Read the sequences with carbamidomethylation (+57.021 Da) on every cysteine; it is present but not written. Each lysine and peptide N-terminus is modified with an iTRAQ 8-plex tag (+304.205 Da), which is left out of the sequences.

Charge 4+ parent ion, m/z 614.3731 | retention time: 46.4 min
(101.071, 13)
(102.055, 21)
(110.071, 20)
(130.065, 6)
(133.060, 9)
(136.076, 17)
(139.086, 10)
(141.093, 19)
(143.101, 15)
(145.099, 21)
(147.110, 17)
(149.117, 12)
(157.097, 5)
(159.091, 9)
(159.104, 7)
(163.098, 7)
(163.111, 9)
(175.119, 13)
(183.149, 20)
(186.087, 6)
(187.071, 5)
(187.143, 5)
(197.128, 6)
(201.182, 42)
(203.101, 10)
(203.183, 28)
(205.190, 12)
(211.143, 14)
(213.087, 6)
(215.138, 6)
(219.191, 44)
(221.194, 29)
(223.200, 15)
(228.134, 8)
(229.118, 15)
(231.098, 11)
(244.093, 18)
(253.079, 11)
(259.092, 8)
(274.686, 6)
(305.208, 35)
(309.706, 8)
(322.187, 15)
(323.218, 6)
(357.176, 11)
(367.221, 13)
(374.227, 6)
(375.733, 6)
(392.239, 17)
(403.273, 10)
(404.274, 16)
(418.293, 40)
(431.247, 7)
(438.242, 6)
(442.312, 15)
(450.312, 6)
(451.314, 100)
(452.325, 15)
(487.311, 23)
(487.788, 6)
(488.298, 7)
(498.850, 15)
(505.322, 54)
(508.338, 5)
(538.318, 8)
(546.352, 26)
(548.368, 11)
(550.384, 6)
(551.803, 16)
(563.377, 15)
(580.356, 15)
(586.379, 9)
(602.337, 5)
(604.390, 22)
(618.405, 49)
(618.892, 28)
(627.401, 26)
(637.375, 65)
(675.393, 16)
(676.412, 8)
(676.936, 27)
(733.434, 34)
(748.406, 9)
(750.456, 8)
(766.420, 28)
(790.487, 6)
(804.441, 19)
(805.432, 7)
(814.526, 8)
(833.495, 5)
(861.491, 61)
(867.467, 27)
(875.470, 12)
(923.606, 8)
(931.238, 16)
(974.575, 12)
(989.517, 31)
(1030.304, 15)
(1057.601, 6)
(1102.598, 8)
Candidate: LQEEANLVQELKK
P(correct): 99%
Mass error: +0.5 ppm
Share of listed intensity explained: 29%
Cleavages seen: 12 of 12
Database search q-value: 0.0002
Protein's organism: Penaeus vannamei
Precursor neutral mass: 2453.463 Da
Fragment assignments:
y1: 451.314
y2^2: 442.312
y3^2: 498.850
y4^2: 563.377
y5^2: 627.401
y6^2: 676.936
y8^2: 790.487
b1: 418.293
b2: 546.352
b3: 675.393
b4: 804.441
b5: 875.470
b6: 989.517
b7: 1102.598
y5-18^2: 618.405
y5-17^2: 618.892
VQE internal: 357.176
Imm-Q: 101.071
Imm-E: 102.055

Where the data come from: Species: Penaeus vannamei. Sample conditions: material: hepatopancreas; treatment: white spot syndrome virus infection; time: 12 h post infection. The enzyme used for digestion was trypsin. These spectra were measured on Q Exactive HF.